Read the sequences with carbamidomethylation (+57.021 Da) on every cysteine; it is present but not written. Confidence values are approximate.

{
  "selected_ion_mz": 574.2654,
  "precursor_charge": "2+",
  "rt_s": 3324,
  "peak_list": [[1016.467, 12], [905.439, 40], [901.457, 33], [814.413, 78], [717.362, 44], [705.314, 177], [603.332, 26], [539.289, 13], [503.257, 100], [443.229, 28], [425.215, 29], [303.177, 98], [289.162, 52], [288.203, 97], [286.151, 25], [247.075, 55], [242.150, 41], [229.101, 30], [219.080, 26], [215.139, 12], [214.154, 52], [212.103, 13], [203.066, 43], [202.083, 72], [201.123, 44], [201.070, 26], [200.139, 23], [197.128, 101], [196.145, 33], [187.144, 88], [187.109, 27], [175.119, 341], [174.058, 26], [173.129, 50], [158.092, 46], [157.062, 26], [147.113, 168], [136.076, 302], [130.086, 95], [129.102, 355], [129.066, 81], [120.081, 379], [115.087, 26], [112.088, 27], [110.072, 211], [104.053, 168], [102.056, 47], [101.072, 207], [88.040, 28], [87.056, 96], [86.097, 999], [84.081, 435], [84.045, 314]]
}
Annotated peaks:
175.12 y1 +R
288.20 y2 +L
603.33 y4 +WE
717.36 y5 +N
814.41 y6 +P
901.46 y7 +S
1016.47 y8 +D
247.08 b2 +MD
158.09 y1-NH3
219.08 a2
84.05 imm. E-H2O
86.10 imm. L/I
87.06 imm. N
88.04 imm. D
102.06 imm. E
104.05 imm. M
112.09 imm. R-NH3
Candidate: MDSPNWELR
Reliability: 0.99
Alternatives: n/a
Chemical formula: C49H74N14O16S; Matched intensity: 41%; Bonds covered: 7 of 8; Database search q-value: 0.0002; Observed mass: 1146.516 Da; Order not shown by the fragments: W6-E7
Likely interfering peptide: QISNLQQSISDAEQR (3+, m/z 572.96): b2 242.15, y2 303.18, b4 443.23, y4 503.26, y6 705.31, y8 905.44

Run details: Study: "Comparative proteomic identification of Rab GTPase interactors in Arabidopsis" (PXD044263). The analysed material came from Arabidopsis thaliana. Experimental condition: strain: Col-0; material: roots; treatment: naphthyl acetic acid; dose: 5 µM; time: 3 days after treatment (17 days growth); medium: 0.3x Murashige and Skoog, 1% sucrose, liquid; extract: anti-GFP co-immunoprecipitation of crosslinked microsomes. For digestion, trypsin was used. The data come from Q Exactive.